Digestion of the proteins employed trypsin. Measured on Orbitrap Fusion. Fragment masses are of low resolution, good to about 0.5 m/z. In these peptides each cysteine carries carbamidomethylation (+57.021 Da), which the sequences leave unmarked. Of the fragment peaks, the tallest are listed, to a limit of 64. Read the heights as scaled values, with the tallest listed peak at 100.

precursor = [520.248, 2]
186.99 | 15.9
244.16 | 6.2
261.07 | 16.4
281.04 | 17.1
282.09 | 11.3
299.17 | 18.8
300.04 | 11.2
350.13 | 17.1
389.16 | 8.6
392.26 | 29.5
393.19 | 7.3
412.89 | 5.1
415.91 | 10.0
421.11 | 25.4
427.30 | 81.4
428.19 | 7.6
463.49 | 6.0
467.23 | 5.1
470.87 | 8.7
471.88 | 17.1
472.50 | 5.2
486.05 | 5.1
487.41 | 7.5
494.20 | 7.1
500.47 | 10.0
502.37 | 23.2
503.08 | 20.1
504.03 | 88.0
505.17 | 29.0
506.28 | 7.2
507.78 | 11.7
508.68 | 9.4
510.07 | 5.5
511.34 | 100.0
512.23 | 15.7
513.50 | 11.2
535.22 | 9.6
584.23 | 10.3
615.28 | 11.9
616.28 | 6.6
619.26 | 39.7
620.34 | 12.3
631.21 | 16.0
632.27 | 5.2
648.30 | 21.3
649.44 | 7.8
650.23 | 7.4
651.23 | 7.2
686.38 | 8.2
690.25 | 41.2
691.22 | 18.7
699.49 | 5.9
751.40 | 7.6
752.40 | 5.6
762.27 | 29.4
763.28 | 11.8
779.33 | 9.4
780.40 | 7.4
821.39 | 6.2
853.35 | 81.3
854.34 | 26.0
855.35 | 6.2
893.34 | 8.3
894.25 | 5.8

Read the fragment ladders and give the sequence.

The precursor appears at m/z 520.248 with charge 2+; its neutral mass is 1038.481 Da.

y ladder (C-terminus first), start = water + proton (19.018):
y2 261.07: +242.05 = tentatively E + L/I, or K/Q + N, order unknown
y3 392.26: +131.19 = M
y4 505.17: +112.91 = L/I
y5 619.26: +114.09 = N
y6 690.25: +70.99 = A
y7 853.35: +163.10 = Y
From the end of the y ladder to the whole peptide (MH+): 186.14 = tentatively W, or A + D, or E + G, or S + V, order unknown

b ions in order from the N-terminus, measured from a proton (1.007):
b 186.99: +185.98 = tentatively W, or A + D, or E + G, or S + V, order unknown
b 350.13: +163.14 = Y
b 421.11: +70.98 = A
b 535.22: +114.11 = N
b 648.30: +113.08 = L/I
b 779.33: +131.03 = M
b 893.34: +114.01 = N
Delta (MH+ - H2O - last b): 128.14 = K/Q

That gives <185.98>YANLMN(K/Q); these steps do not settle the rest. Leu and Ile weigh the same, so both are written L.

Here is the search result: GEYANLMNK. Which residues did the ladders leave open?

GE accounts for the 185.98 gap (calc. 186.064).
Calculated mass 1038.480 Da; observed 1038.481 Da.

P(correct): 0.99
Assignments: 186.99 = b2; 244.16 = y2-NH3; 261.07 = y2; 350.13 = b3; 392.26 = y3; 421.11 = b4; 427.30 = y7(2+); 505.17 = y4; 506.28 = y4 13C; 511.34 = prec-H2O(2+); 535.22 = b5; 619.26 = y5; 620.34 = y5 13C; 631.21 = b6-NH3; 632.27 = b6-NH3 13C; 648.30 = b6; 649.44 = b6 13C; 690.25 = y6; 691.22 = y6 13C; 762.27 = b7-NH3; 763.28 = b7-NH3 13C; 779.33 = b7; 853.35 = y7; 854.34 = y7 13C; 893.34 = b8; 894.25 = b8 13C